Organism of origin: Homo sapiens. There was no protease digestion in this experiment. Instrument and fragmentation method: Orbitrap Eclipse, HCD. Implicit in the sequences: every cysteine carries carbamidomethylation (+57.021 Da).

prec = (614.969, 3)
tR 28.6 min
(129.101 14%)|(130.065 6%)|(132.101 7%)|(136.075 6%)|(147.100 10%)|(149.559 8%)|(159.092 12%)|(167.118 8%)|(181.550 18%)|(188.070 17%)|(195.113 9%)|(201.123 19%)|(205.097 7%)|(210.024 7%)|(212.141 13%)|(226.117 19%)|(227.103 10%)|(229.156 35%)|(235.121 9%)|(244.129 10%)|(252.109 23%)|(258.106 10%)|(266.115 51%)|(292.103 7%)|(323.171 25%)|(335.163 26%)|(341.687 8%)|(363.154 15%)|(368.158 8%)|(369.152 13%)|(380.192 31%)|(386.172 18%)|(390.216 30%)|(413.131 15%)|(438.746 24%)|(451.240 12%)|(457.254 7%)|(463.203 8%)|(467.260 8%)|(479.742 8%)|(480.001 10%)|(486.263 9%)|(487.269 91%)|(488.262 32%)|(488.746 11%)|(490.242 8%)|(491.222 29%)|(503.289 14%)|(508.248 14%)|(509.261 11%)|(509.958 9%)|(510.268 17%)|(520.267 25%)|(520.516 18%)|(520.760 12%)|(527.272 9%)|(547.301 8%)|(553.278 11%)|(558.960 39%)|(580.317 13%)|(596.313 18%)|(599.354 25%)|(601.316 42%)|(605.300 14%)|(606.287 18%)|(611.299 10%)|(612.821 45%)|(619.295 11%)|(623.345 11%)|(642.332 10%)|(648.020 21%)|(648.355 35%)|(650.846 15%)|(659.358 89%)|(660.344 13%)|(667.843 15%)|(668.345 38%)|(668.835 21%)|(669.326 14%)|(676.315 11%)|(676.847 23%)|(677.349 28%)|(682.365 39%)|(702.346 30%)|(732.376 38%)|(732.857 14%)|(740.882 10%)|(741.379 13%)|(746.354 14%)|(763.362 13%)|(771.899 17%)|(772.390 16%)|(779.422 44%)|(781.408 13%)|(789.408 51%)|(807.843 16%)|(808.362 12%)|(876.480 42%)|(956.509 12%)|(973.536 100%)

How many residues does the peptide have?
The peptide is 18 residues long.

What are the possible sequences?
(-17.03)-QGPPQQGGHPPPPQGRPQ
Confidence: 99%

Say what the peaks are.
244.129 [y2], 457.254 [y4], 682.365 [y6], 341.687 [y6²⁺], 779.422 [y7], 390.216 [y7²⁺], 876.480 [y8], 438.746 [y8²⁺], 973.536 [y9], 487.269 [y9²⁺], 612.821 [y12²⁺], 676.847 [y13²⁺], 740.882 [y14²⁺], 789.408 [y15²⁺], 558.960 [y16³⁺], 266.115 [b3], 491.222 [b5], 619.295 [b6], 676.315 [b7], 227.103 [y2-NH3], 956.509 [y9-NH3], 668.345 [y13-NH3²⁺], 732.376 [y14-NH3²⁺], 677.349 [y13²⁺ isotope], 741.379 [y14²⁺ isotope]